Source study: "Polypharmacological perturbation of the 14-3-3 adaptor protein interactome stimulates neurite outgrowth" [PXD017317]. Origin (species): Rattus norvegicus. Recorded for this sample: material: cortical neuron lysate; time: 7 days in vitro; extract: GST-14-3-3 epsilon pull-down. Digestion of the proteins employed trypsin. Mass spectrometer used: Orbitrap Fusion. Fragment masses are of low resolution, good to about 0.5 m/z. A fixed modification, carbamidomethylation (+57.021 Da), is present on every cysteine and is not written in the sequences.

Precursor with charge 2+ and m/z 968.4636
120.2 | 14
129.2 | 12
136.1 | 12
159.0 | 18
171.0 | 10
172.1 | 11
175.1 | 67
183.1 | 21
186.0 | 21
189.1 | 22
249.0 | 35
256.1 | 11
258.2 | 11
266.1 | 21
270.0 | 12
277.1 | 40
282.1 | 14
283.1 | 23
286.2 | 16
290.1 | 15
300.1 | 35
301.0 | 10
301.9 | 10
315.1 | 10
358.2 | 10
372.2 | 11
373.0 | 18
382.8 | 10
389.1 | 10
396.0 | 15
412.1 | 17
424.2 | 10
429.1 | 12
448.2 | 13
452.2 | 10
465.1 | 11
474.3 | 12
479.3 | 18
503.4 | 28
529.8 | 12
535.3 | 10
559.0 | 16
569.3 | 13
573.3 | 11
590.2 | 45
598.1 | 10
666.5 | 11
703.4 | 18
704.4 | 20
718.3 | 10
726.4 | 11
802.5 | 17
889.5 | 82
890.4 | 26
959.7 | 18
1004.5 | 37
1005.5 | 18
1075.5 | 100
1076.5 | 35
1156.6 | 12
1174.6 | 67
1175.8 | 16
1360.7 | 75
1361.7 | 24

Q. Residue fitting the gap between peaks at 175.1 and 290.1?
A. The distance between the peaks is 115.0, which fits the residue mass of aspartate (D), 115.0.

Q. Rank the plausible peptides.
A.
1. FENGQWVADSVISGGVDR: 99%

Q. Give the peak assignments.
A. 1075.5 -> y11 | 889.5 -> y9 | 1360.7 -> y13 | 1174.6 -> y12 | 175.1 -> y1 | 590.2 -> y6 | 277.1 -> b2 | 1004.5 -> y10 | 1076.5 -> y11 isotope | 249.0 -> a2 | 503.4 -> y5 | 890.4 -> y9 isotope | 1361.7 -> y13 isotope | 959.7 -> p-H2O++ | 1005.5 -> y10 isotope | 703.4 -> y7 | 159.0 -> imm W | 802.5 -> y8 | 1175.8 -> y12 isotope | 290.1 -> y2 | 448.2 -> b4 | 1156.6 -> y12-H2O | 372.2 -> y3-NH3 | 573.3 -> y6-NH3 | 389.1 -> y3

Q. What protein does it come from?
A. Protein chibby homolog 1 (Cby1, Q8K4I6), residues 54 to 71; number of other genes with the same peptide: 2.

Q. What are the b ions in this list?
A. b2 and b4.

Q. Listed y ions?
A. y1, y2, y3, y5, y6, y7, y8, y9, y10, y11, y12 and y13.

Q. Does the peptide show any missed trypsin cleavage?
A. Count: 0.